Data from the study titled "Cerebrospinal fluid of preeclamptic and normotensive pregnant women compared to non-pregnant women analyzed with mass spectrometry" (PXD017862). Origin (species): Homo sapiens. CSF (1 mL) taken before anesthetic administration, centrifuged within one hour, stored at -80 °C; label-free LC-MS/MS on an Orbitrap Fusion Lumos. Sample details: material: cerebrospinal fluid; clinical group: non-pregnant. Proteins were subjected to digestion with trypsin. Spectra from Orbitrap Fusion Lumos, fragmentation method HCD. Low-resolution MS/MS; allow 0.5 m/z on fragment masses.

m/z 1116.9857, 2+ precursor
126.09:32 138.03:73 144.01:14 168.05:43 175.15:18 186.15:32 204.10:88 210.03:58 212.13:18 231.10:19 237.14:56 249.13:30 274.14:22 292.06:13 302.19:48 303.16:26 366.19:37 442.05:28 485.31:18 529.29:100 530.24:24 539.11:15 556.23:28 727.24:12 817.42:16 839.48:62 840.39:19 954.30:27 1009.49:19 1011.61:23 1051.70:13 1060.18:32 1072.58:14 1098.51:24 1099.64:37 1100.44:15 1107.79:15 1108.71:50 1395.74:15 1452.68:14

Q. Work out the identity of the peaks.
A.
mz,ion
175.15,y1 +R
529.29,y4 +PEK
1009.49,y8
1395.74,y11 +PWC
1452.68,y12 +G
839.48,y14^2 +PQ
954.30,y16^2 +ND
1011.61,y17^2 +D
1060.18,y18^2 +P
212.13,b2 +NP
556.23,b5 +DND
539.11,b5-NH3
727.24,y6-H2O or y12^2
1107.79,precursor-H2O^2
530.24,y4 13C

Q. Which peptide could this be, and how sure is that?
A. NPDNDPQGPWCYTTDPEKR (0.99)

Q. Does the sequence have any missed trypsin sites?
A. Yes, 1; the enzyme did not cut after K18.

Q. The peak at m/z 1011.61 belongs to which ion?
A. m/z 1011.61 is due to y17^2, that is, the last 17 residues (DNDPQGPWCYTTDPEKR), charge 2+.

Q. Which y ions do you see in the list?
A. y1, y4, y8, y11, y12, y14, y16, y17 and y18.